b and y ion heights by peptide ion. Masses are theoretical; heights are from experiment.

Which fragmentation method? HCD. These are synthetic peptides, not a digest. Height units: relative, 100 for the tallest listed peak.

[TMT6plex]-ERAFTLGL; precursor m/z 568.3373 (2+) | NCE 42
132.102 : 75 = y1
189.123 : 100 = y2
302.207 : 9 = y3
359.213 : 31 = b1
367.213 : 25 = b4^2
417.737 : 75 = b5^2
474.279 : 33 = b6^2
502.790 : 35 = b7^2
515.314 : 15 = b2
586.351 : 7 = b3
733.419 : 11 = b4
777.462 : 13 = y7
834.467 : 22 = b5
947.551 : 4 = b6
1004.573 : 5 = b7

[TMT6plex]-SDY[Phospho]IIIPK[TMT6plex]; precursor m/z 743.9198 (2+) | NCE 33
317.202 : 7 = b1
376.276 : 6 = y1
432.229 : 16 = b2
473.328 : 100 = y2
586.413 : 11 = y3
675.259 : 5 = b3
699.497 : 5 = y4
788.343 : 8 = b4
812.581 : 2 = y5
901.427 : 14 = b5
1014.511 : 23 = b6
1055.610 : 2 = y6

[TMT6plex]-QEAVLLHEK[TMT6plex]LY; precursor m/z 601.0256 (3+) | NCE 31
358.229 : 3 = b1
459.766 : 51 = y5^2
487.271 : 8 = b2
510.806 : 18 = b7^2
516.308 : 8 = y6^2
558.308 : 26 = b3
572.850 : 5 = y7^2
575.327 : 26 = b8^2
652.423 : 41 = y3
657.377 : 77 = b4
770.461 : 100 = b5
781.466 : 74 = y4
883.545 : 74 = b6
918.525 : 56 = y5
1031.609 : 13 = y6
1144.693 : 3 = y7

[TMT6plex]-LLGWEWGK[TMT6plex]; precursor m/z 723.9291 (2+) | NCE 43
343.254 : 100 = b1
376.276 : 22 = y1
433.297 : 39 = y2
456.338 : 27 = b2
513.360 : 30 = b3
619.377 : 29 = y3
699.439 : 11 = b4
748.419 : 13 = y4
828.482 : 17 = b5
934.498 : 4 = y5
991.520 : 12 = y6
1014.561 : 3 = b6
1071.583 : 2 = b7
1104.604 : 8 = y7

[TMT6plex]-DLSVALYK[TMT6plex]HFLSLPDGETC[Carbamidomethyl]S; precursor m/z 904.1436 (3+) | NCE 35
266.081 : 87 = y2
345.197 : 50 = b1
367.128 : 29 = y3
458.281 : 26 = b2
545.313 : 74 = b3
644.382 : 68 = b4
674.916 : 100 = b8^2
715.419 : 43 = b5
743.445 : 91 = b9^2
765.272 : 80 = y7
816.979 : 63 = b10^2
828.503 : 35 = b6
873.521 : 61 = b11^2
917.037 : 51 = b12^2
973.579 : 25 = b13^2
991.566 : 13 = b7

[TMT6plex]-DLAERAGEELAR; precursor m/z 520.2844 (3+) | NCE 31
175.119 : 65 = y1
246.156 : 6 = y2
345.197 : 38 = b1
359.240 : 27 = y3
373.196 : 3 = y7^2
407.735 : 39 = b5^2
443.253 : 8 = b6^2
451.246 : 45 = y8^2
458.281 : 19 = b2
471.764 : 4 = b7^2
488.283 : 21 = y4
529.318 : 39 = b3
536.285 : 30 = b8^2
551.286 : 6 = y10^2
600.807 : 100 = b9^2
607.828 : 72 = y11^2
617.325 : 10 = y5
657.349 : 85 = b10^2
658.361 : 45 = b4
674.347 : 37 = y6
692.867 : 95 = b11^2
745.384 : 44 = y7

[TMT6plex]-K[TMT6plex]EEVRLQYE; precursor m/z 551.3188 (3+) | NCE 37
148.060 : 49 = y1
294.218 : 17 = b1^2
311.124 : 51 = y2
358.739 : 39 = b2^2
423.260 : 100 = b3^2
472.794 : 49 = b4^2
550.845 : 12 = b5^2
587.428 : 5 = b1
607.387 : 56 = b6^2
671.416 : 12 = b7^2
708.367 : 7 = y5
807.436 : 32 = y6
845.513 : 2 = b3
936.479 : 15 = y7
1065.521 : 17 = y8

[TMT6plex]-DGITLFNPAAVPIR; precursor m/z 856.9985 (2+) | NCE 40
175.119 : 91 = y1
288.203 : 3 = y2
345.197 : 89 = b1
385.256 : 86 = y3
402.219 : 100 = b2
484.324 : 17 = y4
515.303 : 68 = b3
555.361 : 14 = y5
616.350 : 80 = b4
626.398 : 5 = y6
723.451 : 49 = y7
729.434 : 77 = b5
837.494 : 20 = y8
876.503 : 38 = b6
984.562 : 25 = y9
990.546 : 63 = b7
1087.599 : 3 = b8
1097.647 : 14 = y10
1158.636 : 8 = b9
1198.694 : 23 = y11
1229.673 : 6 = b10
1311.778 : 4 = y12
1328.741 : 2 = b11
1368.800 : 29 = y13
1538.878 : 2 = b13